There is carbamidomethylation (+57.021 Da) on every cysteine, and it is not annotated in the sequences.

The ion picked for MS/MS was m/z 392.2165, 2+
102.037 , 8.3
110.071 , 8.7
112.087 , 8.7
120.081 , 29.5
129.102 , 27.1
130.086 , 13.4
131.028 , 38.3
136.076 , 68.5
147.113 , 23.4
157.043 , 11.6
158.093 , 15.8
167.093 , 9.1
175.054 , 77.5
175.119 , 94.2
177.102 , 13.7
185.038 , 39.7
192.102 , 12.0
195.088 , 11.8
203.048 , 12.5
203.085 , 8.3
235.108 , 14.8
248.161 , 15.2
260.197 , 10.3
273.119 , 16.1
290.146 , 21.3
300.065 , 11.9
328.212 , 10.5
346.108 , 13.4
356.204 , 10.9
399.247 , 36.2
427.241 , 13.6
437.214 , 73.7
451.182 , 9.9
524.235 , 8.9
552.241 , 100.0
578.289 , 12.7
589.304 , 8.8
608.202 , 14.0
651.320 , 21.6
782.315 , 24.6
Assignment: YTATVTK (confidence 0.90)
Formula: C35H58N8O12
Calculated monoisotopic mass: 782.4174 Da
Mass error: +1.3 ppm
Share of listed intensity explained: 15%
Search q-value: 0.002
Measured neutral mass: 782.418 Da
Residues whose order the peaks leave open: Y1-V5
Assignments:
102.037 , 8.3 none
110.071 , 8.7 none
112.087 , 8.7 none
120.081 , 29.5 none
129.102 , 27.1 y1-H2O
130.086 , 13.4 y1-NH3
131.028 , 38.3 none
136.076 , 68.5 Y immonium
147.113 , 23.4 y1
157.043 , 11.6 none
158.093 , 15.8 none
167.093 , 9.1 none
175.054 , 77.5 none
175.119 , 94.2 none
177.102 , 13.7 none
185.038 , 39.7 none
192.102 , 12.0 none
195.088 , 11.8 none
203.048 , 12.5 none
203.085 , 8.3 none
235.108 , 14.8 none
248.161 , 15.2 y2
260.197 , 10.3 none
273.119 , 16.1 none
290.146 , 21.3 none
300.065 , 11.9 none
328.212 , 10.5 none
346.108 , 13.4 none
356.204 , 10.9 none
399.247 , 36.2 none
427.241 , 13.6 none
437.214 , 73.7 none
451.182 , 9.9 none
524.235 , 8.9 none
552.241 , 100.0 none
578.289 , 12.7 none
589.304 , 8.8 none
608.202 , 14.0 none
651.320 , 21.6 none
782.315 , 24.6 none

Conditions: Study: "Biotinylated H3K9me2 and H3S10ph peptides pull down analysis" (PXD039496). Organism(s): Mus musculus. The sample: strain: EGFP-SSC cell line; material: spermatogonial stem cell lysate; treatment: H3K9me2 peptide bait; time: 48 h differentiation co-culture; extract: biotin-streptavidin peptide pull-down, on-bead digest. Enzyme used for proteolysis: trypsin. The spectra were recorded on Orbitrap Fusion Lumos. Processing: isotope clusters collapsed and converted to charge 1; other peaks left as measured.